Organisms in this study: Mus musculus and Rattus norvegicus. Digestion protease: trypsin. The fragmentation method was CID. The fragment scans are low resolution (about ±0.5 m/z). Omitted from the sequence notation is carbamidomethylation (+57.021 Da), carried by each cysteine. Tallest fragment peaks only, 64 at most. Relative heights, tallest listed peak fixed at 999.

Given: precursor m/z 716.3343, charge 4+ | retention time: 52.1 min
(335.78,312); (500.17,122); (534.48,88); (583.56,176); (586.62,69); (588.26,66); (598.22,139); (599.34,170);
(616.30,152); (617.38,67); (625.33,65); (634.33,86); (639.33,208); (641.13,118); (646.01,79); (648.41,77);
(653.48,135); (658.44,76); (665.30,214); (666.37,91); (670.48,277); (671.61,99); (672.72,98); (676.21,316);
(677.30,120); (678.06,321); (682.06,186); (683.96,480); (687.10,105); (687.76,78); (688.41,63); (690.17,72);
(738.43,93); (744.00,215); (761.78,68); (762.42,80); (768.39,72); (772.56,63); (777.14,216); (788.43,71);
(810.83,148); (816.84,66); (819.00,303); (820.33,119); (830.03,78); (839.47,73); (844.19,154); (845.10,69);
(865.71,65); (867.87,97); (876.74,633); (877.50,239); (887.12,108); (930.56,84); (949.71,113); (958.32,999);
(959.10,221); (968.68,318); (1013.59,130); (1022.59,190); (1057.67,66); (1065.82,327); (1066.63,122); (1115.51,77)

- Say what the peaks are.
  y5 (665.30), y9++ (583.56), y12++ (761.78), y13++ (819.00), y14++ (876.74), y15++ (958.32), y15+++ (639.33), y17++ (1065.82), y18+++ (744.00), b6 (634.33), b8 (820.33), y5-NH3 (648.41), b6-H2O (616.30), b6-H2O 13C (617.38), y5 13C (666.37)

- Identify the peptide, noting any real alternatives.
  1. QSSMTVVSQYDNLEDYHSLPQHQR [99%]

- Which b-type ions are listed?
  b6 and b8.

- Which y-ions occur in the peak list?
  y5, y9, y12, y13, y14, y15, y17 and y18.